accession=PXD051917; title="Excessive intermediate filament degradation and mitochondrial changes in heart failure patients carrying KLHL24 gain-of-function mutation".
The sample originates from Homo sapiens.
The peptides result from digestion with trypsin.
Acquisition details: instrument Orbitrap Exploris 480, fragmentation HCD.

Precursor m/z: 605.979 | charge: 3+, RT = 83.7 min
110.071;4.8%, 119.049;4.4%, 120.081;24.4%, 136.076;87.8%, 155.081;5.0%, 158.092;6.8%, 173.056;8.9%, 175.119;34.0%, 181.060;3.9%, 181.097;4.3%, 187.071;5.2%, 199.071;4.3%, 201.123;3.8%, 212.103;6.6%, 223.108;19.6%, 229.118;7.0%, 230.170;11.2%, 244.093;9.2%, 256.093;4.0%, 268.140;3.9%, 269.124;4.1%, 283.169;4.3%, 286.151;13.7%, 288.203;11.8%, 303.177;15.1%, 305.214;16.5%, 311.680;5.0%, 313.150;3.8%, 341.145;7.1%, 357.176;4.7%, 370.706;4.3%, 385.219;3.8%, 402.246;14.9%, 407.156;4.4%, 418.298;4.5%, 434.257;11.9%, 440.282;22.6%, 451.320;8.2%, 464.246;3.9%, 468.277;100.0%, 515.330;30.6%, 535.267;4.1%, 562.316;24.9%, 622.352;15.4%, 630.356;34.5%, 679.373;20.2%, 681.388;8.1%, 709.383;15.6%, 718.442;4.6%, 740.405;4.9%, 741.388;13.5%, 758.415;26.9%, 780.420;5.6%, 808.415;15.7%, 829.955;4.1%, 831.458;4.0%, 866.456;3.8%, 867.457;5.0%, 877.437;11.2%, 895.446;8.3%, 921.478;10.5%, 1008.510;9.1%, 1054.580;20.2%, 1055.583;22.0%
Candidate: [TMTpro]-YPGGESYQDLVQR [secure, 99%]
Formula: C74[13C]7H123N19[15N]2O26
Calculated monoisotopic mass: 1814.9124 Da
Bonds covered: 11 of 12
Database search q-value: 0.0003
From protein: 6-phosphofructo-2-kinase/fructose-2,6-bisphosphatase 2 (PFKFB2, O60825)
Location: 360-372
Assigned peaks:
b1: 468.277
imm(Y): 136.076
y5: 630.356
y1: 175.119
y4: 515.330
y6: 758.415
a1: 440.282
b4: 679.373
cleaved tag: 305.214
b5: 808.415
b3: 622.352
y2: 303.177
y3: 402.246
y2-NH3: 286.151
y6-NH3: 741.388
b6-H2O: 877.437
y7: 921.478
int. QD: 244.093
y8: 1008.510
b6: 895.446
int. PGGE: 341.145
int. DL: 229.118
y1-NH3: 158.092
int. PGG: 212.103
a5: 780.420
int. GE: 187.071
int. PG: 155.081
a6: 867.457
y6-H2O: 740.405
int. QDL: 357.176
int. YQD: 407.156
y6-H2O^2: 370.706
int. DL-CO: 201.123
y3-NH3: 385.219